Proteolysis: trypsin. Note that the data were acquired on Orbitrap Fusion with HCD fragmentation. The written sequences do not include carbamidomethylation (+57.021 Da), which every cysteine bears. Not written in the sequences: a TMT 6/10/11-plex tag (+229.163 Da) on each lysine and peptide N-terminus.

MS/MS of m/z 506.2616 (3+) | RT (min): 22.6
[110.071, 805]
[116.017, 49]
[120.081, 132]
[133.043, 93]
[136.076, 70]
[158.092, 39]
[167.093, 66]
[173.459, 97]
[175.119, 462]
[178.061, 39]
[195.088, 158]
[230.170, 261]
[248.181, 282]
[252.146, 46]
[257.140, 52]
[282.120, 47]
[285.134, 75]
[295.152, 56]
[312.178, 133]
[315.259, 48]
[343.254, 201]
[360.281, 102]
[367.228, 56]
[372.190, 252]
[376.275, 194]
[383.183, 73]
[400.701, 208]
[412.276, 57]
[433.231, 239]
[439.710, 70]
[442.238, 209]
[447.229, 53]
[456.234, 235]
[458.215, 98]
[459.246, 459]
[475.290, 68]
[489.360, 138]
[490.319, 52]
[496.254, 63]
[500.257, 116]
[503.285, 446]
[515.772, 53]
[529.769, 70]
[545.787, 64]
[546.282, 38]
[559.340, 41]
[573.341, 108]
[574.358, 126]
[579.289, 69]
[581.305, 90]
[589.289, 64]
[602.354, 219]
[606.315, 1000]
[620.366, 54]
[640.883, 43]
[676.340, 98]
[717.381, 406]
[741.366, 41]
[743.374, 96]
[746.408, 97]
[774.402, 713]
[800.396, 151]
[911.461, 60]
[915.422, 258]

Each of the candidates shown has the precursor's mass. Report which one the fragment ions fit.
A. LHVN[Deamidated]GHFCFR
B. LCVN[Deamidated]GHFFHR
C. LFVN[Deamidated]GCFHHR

Select B (LCVN[Deamidated]GHFFHR).

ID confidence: very high, 99%
Peaks accounted for:
mz,ion
175.119,y1
312.178,y2
459.246,y3
606.315,y4
743.374,y5
372.190,y5(2+)
800.396,y6
400.701,y6(2+)
915.422,y7
458.215,y7(2+)
343.254,b1
503.285,b2
602.354,b3
717.381,b4
774.402,b5
911.461,b6
456.234,b6(2+)
529.769,b7(2+)
158.092,y1-NH3
295.152,y2-NH3
589.289,y4-NH3
447.229,b6-H2O(2+)
315.259,a1
475.290,a2
574.358,a3
746.408,a5
500.257,precursor-H2O(3+)
167.093,internal GH-CO
195.088,internal GH
257.140,internal HF-CO
285.134,internal HF
110.071,Imm-H
120.081,Imm-F
133.043,Imm-C(cam)
230.170,whole tag